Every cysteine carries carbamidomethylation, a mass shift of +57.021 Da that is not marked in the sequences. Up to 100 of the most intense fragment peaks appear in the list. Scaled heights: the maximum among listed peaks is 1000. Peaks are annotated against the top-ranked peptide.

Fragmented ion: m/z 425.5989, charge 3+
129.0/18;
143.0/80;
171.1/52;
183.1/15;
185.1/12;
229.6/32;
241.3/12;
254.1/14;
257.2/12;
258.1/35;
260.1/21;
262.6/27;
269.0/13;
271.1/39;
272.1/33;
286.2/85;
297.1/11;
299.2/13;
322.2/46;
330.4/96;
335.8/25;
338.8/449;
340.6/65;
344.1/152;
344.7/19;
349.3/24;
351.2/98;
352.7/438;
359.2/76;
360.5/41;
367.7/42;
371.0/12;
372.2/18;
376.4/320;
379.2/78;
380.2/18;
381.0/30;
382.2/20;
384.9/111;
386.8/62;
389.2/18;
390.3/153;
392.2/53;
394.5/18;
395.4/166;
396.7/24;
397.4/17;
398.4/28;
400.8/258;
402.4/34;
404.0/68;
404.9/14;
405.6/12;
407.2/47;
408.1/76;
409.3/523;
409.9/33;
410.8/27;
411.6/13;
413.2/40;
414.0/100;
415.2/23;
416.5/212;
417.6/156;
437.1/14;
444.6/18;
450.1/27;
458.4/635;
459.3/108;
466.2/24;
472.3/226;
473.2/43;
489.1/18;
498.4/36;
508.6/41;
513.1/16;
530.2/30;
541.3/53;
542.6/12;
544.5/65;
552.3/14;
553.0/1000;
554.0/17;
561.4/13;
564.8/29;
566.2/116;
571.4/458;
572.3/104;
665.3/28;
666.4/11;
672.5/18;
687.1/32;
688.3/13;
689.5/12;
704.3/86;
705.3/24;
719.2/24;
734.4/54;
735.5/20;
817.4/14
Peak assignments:
260.1: y2+ +LK
359.2: y3+ +V
458.4: y4+ +V
571.4: y5+ +I
286.2: y5++
734.4: y6+ +Y
367.7: y6++
553.0: y9++ +KNQ
171.1: b2+ +GI
413.2: b4+ +KN
541.3: b5+ +Q
704.3: b6+ +Y
352.7: b6++
409.3: b7++ +I
395.4: b4-H2O+
344.1: b6-NH3++ or b6-H2O++
459.3: y4+ iso1
572.3: y5+ iso1
705.3: b6+ iso1
735.5: y6+ iso1
Match: GIKNQYIVVLK (0.99)
Mods: none; Calculated mass: 1273.7758 Da; Intensity explained: 50%; Bonds covered: 7 of 10; Neutral mass: 1273.775 Da; Order not shown by the fragments: G1-I2, K3-N4, L10-K11

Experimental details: Source species: Vibrio cholerae. Pooled culture supernatants (20 µg protein) run on 10% Bis-Tris gel, cut into ten segments, reduced, alkylated, trypsin-digested; nanoLC-MS/MS on NanoAcquity with LTQ Orbitrap Velos, data-dependent top-15 acquisition. Experimental condition: strain: N16961 (El Tor O1); material: culture supernatant; genotype: wild type; medium: LB broth; fraction: gel segment 10. The protease used was trypsin. The spectra were recorded on LTQ Orbitrap Velos. Low-resolution MS/MS; allow 0.5 m/z on fragment masses.